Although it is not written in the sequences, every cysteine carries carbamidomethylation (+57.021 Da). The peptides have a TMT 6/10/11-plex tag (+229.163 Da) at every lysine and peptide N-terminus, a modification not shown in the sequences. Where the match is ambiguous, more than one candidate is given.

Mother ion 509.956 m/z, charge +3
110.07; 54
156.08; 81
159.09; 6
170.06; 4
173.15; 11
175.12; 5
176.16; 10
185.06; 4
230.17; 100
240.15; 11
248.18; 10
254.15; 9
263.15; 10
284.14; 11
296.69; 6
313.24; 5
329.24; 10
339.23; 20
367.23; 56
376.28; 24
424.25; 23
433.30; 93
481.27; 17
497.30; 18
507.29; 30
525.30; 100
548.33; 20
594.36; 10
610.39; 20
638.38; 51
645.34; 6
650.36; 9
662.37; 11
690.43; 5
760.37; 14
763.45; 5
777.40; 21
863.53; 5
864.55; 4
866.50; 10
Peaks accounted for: 376.28 is y_1 | 433.30 is y_2 | 548.33 is y_3 | 662.37 is y_4 | 777.40 is y_5 | 367.23 is b_1 | 424.25 is b_2 | 525.30 is b_3 | 263.15 is b_3^2 | 638.38 is b_4 | 866.50 is b_6 | 645.34 is y_4-NH3 | 760.37 is y_5-NH3 | 507.29 is b_3-H2O | 254.15 is b_3-H2O^2 | 339.23 is a_1 | 497.30 is a_3 | 610.39 is a_4 | 110.07 is H immonium | 230.17 is tag ion
Suggested sequence: HGTLLDNDGK
Posterior probability: 99%
Modifications: only the fixed ones | Formula: C60[13C]8H112N16[15N]2O21 | Backbone bonds with an ion: 9 of 9 | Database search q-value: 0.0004 | Taxon: Homo sapiens | Precursor neutral mass: 1526.846 Da | Specificity: one end was not made by the enzyme

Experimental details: organism=Homo sapiens. Digestion was done with trypsin.